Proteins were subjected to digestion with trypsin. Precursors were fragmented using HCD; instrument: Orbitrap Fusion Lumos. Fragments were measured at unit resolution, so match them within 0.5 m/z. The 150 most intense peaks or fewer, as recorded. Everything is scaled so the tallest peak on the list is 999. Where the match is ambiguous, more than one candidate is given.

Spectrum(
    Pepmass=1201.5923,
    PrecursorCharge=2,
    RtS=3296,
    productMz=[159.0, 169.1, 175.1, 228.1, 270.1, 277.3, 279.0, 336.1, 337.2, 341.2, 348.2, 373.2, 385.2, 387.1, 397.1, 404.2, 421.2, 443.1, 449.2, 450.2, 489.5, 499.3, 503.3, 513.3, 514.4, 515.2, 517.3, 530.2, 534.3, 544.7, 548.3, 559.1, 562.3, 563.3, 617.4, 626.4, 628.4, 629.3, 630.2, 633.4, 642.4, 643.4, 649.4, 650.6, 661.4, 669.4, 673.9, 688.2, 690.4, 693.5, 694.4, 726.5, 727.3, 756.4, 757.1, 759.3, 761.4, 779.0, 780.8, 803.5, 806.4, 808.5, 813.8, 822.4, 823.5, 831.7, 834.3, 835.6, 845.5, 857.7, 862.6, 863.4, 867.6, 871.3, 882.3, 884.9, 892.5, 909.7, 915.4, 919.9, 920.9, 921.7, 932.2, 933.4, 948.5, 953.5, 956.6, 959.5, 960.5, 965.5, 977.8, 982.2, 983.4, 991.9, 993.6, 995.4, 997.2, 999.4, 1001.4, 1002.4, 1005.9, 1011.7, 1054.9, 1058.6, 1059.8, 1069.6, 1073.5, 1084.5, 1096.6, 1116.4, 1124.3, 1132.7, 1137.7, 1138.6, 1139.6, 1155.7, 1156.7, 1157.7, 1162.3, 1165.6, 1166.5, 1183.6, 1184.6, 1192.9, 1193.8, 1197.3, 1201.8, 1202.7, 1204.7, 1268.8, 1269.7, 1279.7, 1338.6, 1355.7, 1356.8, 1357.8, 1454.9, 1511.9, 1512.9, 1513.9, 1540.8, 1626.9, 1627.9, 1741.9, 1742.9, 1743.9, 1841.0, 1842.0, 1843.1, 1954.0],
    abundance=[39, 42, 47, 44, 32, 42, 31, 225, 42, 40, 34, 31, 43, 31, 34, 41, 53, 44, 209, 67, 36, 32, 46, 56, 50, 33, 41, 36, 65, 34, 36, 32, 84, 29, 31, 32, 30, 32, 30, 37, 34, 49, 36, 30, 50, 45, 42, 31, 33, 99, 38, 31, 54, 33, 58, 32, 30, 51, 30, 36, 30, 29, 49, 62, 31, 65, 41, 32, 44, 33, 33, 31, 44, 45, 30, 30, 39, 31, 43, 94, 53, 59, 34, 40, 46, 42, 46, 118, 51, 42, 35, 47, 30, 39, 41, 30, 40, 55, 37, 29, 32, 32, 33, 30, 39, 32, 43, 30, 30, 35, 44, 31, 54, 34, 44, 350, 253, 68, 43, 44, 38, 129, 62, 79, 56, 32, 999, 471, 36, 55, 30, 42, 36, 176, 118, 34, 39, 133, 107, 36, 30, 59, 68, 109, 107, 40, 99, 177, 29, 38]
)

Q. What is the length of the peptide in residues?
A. It has 22 residues.

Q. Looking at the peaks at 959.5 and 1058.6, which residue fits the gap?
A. The spacing of 99.1 matches valine (V), whose residue mass is 99.1.

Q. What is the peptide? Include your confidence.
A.
1. GDYLIVDDGVSLPVHEGC(+57.02)TLSR	0.99

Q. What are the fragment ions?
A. 175.1 is y1+, 336.1 is b3+, 421.2 is a4+, 449.2 is b4+, 450.2 is b4+ M+1, 562.3 is b5+, 563.3 is b5+ M+1, 633.4 is a6+, 643.4 is b6-H2O+, 661.4 is b6+, 693.5 is y6+, 694.4 is y6+ M+1, 822.4 is y7+, 823.5 is y7+ M+1, 948.5 is b9+, 959.5 is y8+, 960.5 is y8+ M+1, 977.8 is y18++, 1058.6 is y9+, 1137.7 is y10-H2O+, 1155.7 is y10+, 1156.7 is y10+ M+1, 1192.9 is precursor-H2O++, 1268.8 is y11+, 1269.7 is y11+ M+1, 1355.7 is y12+, 1356.8 is y12+ M+1, 1454.9 is y13+, 1511.9 is y14+, 1512.9 is y14+ M+1, 1626.9 is y15+, 1627.9 is y15+ M+1, 1741.9 is y16+, 1742.9 is y16+ M+1, 1841.0 is y17+, 1954.0 is y18+

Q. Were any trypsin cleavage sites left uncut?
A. No, none.

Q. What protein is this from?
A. serine C-palmitoyltransferase (Tb04.5E12.470, Q580D0), residues 195 to 216.

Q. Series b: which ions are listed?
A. b3, b4, b5, b6 and b9.

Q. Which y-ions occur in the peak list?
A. y1, y6, y7, y8, y9, y10, y11, y12, y13, y14, y15, y16, y17 and y18.